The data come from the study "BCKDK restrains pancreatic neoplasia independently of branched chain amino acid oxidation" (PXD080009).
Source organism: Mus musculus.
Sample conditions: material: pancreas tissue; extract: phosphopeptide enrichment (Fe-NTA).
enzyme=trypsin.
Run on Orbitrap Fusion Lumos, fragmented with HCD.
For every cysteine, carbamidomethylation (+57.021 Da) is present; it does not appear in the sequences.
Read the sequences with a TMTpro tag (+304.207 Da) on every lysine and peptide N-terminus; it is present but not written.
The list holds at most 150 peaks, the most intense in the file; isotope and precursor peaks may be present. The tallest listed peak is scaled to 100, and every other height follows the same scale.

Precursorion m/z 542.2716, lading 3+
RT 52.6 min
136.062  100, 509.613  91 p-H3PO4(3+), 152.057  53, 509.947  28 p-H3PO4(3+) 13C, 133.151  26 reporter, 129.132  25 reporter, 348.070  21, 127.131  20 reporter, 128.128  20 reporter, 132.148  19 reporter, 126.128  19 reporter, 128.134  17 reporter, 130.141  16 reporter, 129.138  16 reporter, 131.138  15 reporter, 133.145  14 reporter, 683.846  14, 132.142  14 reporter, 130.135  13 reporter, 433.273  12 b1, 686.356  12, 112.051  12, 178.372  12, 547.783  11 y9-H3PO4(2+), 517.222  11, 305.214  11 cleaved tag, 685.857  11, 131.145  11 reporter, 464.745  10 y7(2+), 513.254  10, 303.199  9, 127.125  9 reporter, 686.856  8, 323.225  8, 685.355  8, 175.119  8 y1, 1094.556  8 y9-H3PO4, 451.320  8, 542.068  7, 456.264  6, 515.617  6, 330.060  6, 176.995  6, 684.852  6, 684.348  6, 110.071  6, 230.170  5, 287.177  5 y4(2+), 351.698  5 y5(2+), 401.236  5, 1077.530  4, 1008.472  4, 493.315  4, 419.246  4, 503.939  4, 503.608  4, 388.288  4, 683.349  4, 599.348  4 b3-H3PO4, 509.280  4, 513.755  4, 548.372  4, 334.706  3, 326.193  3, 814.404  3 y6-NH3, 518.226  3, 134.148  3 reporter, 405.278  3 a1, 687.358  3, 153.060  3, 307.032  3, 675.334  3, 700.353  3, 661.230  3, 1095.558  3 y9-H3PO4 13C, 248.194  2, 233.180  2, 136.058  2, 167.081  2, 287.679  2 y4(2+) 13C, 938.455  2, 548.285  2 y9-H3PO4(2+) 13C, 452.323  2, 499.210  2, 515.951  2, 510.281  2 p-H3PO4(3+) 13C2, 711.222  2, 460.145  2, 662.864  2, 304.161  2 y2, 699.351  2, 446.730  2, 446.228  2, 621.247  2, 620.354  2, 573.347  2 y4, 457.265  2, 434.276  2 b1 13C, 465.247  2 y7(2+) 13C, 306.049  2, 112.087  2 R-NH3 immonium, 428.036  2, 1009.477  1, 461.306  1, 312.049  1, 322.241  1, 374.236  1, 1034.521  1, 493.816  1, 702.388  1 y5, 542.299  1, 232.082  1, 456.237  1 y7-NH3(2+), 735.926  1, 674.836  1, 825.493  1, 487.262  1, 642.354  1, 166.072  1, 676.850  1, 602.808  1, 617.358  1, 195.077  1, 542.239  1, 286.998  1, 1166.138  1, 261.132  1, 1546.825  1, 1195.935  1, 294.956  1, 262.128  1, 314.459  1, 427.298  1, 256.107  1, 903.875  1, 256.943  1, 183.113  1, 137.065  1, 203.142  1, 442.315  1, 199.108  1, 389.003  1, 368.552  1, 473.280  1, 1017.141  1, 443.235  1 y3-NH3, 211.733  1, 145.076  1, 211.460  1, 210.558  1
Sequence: QPS(+79.97)PEELRER
Match confidence: 99%
Competing matches: none in contention
Chemical formula: C59[13C]7H111N18[15N]2O25P | Precursor error: -0.8 ppm | Species: Mus musculus | Neutral mass: 1623.793 Da | Stretches of unproven order: P2-S3, P4-E5, L7-R8